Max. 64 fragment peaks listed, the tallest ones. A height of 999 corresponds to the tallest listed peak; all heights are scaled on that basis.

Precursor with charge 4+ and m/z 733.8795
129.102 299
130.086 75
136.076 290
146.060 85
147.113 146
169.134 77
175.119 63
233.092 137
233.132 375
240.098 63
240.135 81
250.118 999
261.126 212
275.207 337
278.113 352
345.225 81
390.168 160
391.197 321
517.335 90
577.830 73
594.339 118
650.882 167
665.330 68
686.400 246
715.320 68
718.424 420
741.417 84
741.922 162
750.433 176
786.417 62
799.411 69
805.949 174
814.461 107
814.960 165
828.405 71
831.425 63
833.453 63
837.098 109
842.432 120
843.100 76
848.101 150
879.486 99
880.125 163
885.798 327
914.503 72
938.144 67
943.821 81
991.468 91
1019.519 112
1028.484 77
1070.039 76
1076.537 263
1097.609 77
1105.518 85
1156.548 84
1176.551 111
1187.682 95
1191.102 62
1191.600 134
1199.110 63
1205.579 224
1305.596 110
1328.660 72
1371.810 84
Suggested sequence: NYLWREENAEQQALAAKREDLEKK
Match confidence: very strong, 99%
Modifications: none; Elemental formula: C127H202N38O42; Monoisotopic mass: 2931.4839 Da; Intensity explained: 56%; Species: Homo sapiens; Measured neutral mass: 2931.489 Da; Order taken from the database: N1-Y2, W4-E7, A15-D20, L21-E22
Interpreted peaks: a2 at 250.12; b2 at 278.11; y2 at 275.21; y22(3+) at 885.80; b3 at 391.20; y1-H2O at 129.10; imm(Y) at 136.08; y12(2+) at 686.40; y13(2+) at 750.43; y14-NH3(2+) at 805.95; y11(2+) at 650.88; y14(2+)+i at 814.96; y13-NH3(2+) at 741.92; y21(3+) at 848.10; y1 at 147.11; y10(2+) at 594.34; b9 at 1176.55; b10 at 1305.60; y14(2+) at 814.46; y10 at 1187.68; b7 at 991.47; y4 at 517.34; b8 at 1105.52; y13-H2O(2+) at 741.42; y12 at 1371.81; y1-NH3 at 130.09; y16(2+) at 914.50

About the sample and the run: Species of origin: Homo sapiens. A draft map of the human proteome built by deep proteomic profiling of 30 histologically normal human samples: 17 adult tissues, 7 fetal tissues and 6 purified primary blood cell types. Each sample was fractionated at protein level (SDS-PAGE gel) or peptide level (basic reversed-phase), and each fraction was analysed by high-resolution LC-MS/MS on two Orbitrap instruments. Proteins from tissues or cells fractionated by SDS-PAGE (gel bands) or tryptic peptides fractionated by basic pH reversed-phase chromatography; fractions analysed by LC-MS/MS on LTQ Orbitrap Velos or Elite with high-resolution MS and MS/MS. Sample details: clinical group: histologically normal; time: fetal; material: ovary; extract: basic reversed-phase peptide fractionation; method: basic reversed-phase fractionation, LTQ Orbitrap Elite; fraction: 04. The protease here was trypsin. Which fragmentation method? HCD.